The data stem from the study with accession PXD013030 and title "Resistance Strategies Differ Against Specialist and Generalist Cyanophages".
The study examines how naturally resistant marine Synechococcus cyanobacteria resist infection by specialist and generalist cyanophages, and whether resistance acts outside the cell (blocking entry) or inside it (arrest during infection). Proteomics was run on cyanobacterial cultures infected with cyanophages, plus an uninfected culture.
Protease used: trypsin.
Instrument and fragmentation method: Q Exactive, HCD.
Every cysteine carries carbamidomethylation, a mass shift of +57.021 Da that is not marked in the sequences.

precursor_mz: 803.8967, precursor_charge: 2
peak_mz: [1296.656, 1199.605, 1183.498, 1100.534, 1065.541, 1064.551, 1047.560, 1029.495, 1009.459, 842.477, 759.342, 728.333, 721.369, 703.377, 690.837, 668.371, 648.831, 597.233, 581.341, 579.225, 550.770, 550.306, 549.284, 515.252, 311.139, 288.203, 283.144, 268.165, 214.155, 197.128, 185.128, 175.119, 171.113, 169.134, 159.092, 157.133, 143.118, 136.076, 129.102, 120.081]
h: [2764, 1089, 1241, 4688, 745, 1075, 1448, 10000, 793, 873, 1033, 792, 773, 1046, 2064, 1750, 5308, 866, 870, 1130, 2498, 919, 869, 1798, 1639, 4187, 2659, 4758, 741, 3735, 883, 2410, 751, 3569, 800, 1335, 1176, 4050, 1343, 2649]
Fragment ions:
y1 175.119
y2 288.203
y6 703.377
y9 1029.495
y9^2 515.252
y10 1100.534
y10^2 550.770
y11 1199.605
y12 1296.656
y12^2 648.831
b2 311.139
a2 283.144
internal VA-CO 143.118
internal PV-CO 169.134
internal VA 171.113
internal PV 197.128
internal PVA 268.165
F immonium 120.081
Y immonium 136.076
Interpretation: YFPVAPNDTAQDIR
Probability: 0.99
Alternatives: none
Calculated mass: 1605.7787 Da
Mass error: +0.1 ppm
Intensity explained: 73%
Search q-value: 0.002
Peptide ends: one end was not made by the enzyme
Residues whose order the peaks leave open: Y1-F2, P6-D8, T9-D12